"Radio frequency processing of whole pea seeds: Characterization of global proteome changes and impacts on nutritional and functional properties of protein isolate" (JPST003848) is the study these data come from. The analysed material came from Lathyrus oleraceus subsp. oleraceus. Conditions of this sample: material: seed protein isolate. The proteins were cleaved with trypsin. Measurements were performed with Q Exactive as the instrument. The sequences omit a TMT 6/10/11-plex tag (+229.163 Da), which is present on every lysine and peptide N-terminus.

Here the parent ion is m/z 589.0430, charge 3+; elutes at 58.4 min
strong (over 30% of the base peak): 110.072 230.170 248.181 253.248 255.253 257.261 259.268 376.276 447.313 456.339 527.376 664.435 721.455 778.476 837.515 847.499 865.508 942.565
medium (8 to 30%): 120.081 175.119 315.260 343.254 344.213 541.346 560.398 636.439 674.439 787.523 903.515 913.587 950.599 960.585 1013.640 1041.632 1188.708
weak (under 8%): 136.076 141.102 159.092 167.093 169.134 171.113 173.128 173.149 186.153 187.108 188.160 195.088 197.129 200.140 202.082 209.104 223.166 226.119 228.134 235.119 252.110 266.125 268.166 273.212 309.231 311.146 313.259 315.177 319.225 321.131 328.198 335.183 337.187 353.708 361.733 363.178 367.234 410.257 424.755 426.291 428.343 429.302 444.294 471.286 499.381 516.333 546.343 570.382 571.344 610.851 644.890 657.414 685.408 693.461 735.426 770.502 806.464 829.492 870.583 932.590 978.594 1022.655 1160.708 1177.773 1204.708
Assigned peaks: imm H = 110.072, int. HG-CO = 167.093, int. HG = 195.088, int. IN-CO = 200.140, int. GGS = 202.082, int. AH = 209.104, int. IN = 228.134, cleaved tag = 230.170, int. HGG = 252.110, int. AHG = 266.125, a1 = 315.260, b1 = 343.254, y1 = 376.276, a2 = 428.343, y2-H2O = 429.302, y2 = 447.313, b2 = 456.339, a3 = 499.381, b3 = 527.376, b9²⁺ = 546.343, y3 = 560.398, a4 = 636.439, y4-NH3 = 657.414, b4 = 664.435, y4 = 674.439, a5 = 693.461, b5 = 721.455, y5-NH3 = 770.502, b6 = 778.476, y5 = 787.523, a7 = 837.515, b7-H2O = 847.499, b7 = 865.508, a8 = 950.599, b8-H2O = 960.585, b8 = 978.594
Call: LIAHGGSLINLAK
Posterior probability: 70%
Alternative assignments: LIAHGGSLLNLAK (prob. 30%)
Mass alone cannot separate the I and L versions.
Observed mass: 1764.107 Da